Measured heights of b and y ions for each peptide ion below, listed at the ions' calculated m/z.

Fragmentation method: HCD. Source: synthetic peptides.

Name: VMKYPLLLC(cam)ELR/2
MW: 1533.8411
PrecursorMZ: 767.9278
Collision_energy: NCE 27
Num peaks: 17
175.119 2 y(1)+
231.116 5 b(2)+
288.203 4 y(2)+
359.211 14 b(3)+
507.294 6 y(8)++
522.274 42 b(4)+
577.276 4 y(4)+
588.826 7 y(9)++
619.327 1 b(5)+
652.873 24 y(10)++
690.360 5 y(5)+
718.394 7 y(11)++
803.444 4 y(6)+
916.528 4 y(7)+
1013.581 100 y(8)+
1176.645 30 y(9)+
1304.740 6 y(10)+

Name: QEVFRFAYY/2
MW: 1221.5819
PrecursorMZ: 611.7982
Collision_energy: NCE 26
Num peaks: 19
182.081 100 y(1)+
258.108 36 b(2)+
345.145 83 y(2)+
357.177 14 b(3)+
404.211 2 b(6)++
416.182 2 y(3)+
439.730 13 b(7)++
483.248 3 y(7)++
504.245 2 b(4)+
521.261 21 b(8)++
563.250 3 y(4)+
660.346 6 b(5)+
719.351 27 y(5)+
807.415 5 b(6)+
866.420 64 y(6)+
878.452 50 b(7)+
965.488 90 y(7)+
1041.515 30 b(8)+
1094.531 15 y(8)+

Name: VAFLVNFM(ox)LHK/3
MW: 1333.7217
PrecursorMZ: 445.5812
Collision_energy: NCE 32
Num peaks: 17
147.113 15 y(1)+
171.113 65 b(2)+
284.172 43 y(2)+
318.181 10 b(3)+
346.183 3 y(5)++
397.256 17 y(3)+
403.205 20 y(6)++
431.265 3 b(4)+
452.739 30 y(7)++
509.281 22 y(8)++
544.291 18 y(4)+
582.815 8 y(9)++
618.334 4 y(10)++
691.360 39 y(5)+
805.403 100 y(6)+
904.471 94 y(7)+
1017.555 25 y(8)+

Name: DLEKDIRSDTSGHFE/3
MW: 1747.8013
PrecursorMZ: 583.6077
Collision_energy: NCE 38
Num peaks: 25
148.060 100 y(1)+
229.118 66 b(2)+
295.129 77 y(2)+
358.161 8 b(3)+
432.188 16 y(3)+
435.738 4 b(7)++
479.254 4 b(8)++
486.256 11 b(4)+
489.209 5 y(4)+
518.228 4 y(9)++
536.767 10 b(9)++
574.770 48 y(10)++
576.241 6 y(5)+
587.291 9 b(10)++
601.283 30 b(5)+
630.807 11 b(11)++
632.284 22 y(11)++
659.318 21 b(12)++
677.289 4 y(6)+
696.331 27 y(12)++
727.847 12 b(13)++
760.852 22 y(13)++
1072.527 8 b(9)+
1148.533 4 y(10)+
1317.628 21 b(12)+

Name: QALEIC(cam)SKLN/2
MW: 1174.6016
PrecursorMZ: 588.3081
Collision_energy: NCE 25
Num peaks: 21
133.061 34 y(1)+
200.103 38 b(2)+
246.145 17 y(2)+
313.187 32 b(3)+
367.697 5 y(6)++
374.240 14 y(3)+
432.218 4 y(7)++
442.230 19 b(4)+
461.272 35 y(4)+
465.739 6 b(8)++
488.760 17 y(8)++
522.281 15 b(9)++
555.314 5 b(5)+
621.302 100 y(5)+
715.344 4 b(6)+
734.387 79 y(6)+
863.429 57 y(7)+
930.471 14 b(8)+
976.513 53 y(8)+
1043.555 5 b(9)+
1047.550 4 y(9)+

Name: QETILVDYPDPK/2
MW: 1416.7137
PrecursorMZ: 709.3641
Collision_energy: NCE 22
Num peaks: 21
147.113 1 y(1)+
244.166 79 y(2)+
258.108 34 b(2)+
359.156 13 b(3)+
359.193 1 y(3)+
456.245 22 y(4)+
472.240 12 b(4)+
530.290 3 y(9)++
580.814 3 y(10)++
585.324 9 b(5)+
619.309 34 y(5)+
684.393 7 b(6)+
734.336 76 y(6)+
799.420 9 b(7)+
833.404 85 y(7)+
946.488 100 y(8)+
962.483 4 b(8)+
1059.572 21 y(9)+
1160.620 49 y(10)+
1174.563 14 b(10)+
1289.662 5 y(11)+